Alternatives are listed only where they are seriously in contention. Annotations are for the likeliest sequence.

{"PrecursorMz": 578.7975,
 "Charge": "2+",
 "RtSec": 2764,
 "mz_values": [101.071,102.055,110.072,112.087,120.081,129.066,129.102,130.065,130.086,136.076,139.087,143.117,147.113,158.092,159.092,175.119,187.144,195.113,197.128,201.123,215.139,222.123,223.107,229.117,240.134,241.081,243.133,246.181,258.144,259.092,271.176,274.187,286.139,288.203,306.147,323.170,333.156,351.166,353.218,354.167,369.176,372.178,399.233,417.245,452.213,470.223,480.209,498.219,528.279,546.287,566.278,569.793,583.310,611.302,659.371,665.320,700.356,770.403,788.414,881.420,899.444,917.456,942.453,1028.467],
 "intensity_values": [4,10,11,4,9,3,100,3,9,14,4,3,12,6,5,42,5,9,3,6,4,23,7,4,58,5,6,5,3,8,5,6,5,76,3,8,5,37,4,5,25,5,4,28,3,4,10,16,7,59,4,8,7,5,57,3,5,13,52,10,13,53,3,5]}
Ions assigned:
mz,ion
101.071,Q immonium
102.055,E immonium
112.087,R-NH3 immonium
158.092,y1-NH3
175.119,y1
215.139,int. EL-CO
222.123,b2-H2O
223.107,b2-NH3
240.134,b2
241.081,int. EE-H2O
243.133,int. EL
258.144,int. KE
259.092,int. EE
351.166,b3-H2O
354.167,int. EEL-H2O
369.176,b3
372.178,int. EEL
399.233,y3-H2O
417.245,y3
470.223,a4
480.209,b4-H2O
498.219,b4
528.279,y4-H2O
546.287,y4
569.793,precursor-H2O++
583.310,a5
611.302,b5
659.371,y5
770.403,y6-H2O
788.414,y6
899.444,y7-H2O
917.456,y7
Peptide matches:
  [Gln->pyro-Glu]-QKEELELER, 75%
Neutral mass: 1155.580 Da

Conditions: Source organism: Homo sapiens. Experimental condition: strain: VCaP; material: prostate cancer cell line. Proteins were proteolysed with trypsin. Fragmentation by HCD; spectra measured on Q Exactive Plus.